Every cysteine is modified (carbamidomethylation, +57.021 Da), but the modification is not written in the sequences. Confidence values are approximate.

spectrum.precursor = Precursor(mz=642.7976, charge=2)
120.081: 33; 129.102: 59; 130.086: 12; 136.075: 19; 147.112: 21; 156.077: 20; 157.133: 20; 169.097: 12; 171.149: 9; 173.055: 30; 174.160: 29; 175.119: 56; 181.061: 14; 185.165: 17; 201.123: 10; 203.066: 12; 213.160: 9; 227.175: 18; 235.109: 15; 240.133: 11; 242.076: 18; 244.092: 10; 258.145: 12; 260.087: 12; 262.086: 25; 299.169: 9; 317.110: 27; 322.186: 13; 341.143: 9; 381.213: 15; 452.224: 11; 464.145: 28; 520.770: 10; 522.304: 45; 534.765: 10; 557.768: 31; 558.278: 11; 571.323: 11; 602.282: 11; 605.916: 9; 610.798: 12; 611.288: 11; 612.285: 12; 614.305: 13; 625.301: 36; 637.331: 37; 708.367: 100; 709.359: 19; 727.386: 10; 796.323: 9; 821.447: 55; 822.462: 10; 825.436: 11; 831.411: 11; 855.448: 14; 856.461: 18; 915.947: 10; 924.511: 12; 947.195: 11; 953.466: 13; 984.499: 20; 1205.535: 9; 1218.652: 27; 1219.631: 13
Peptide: SDNM[+15.9949]IADTVFR
Reliability: almost certain, 99%
Competing matches: n/a
Molecular formula: C53H85N15O20S | Monoisotopic mass: 1283.5816 Da | Precursor mass error: -0.7 ppm | Matched intensity: 33% | Bond coverage: 8 of 10 | Precursor neutral mass: 1283.581 Da | Residues the ladder does not order: S1-D2, T8-V9
Peak labels: y6 708.37, y1 175.12, y7 821.45, y4 522.30, y5 637.33, imm. F 120.08, b4 464.15, b3 317.11, y2 322.19, b2 203.07, precursor-CH4SO²⁺ 610.80

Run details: Enzyme: trypsin. Note that the data were acquired on Q Exactive with HCD fragmentation.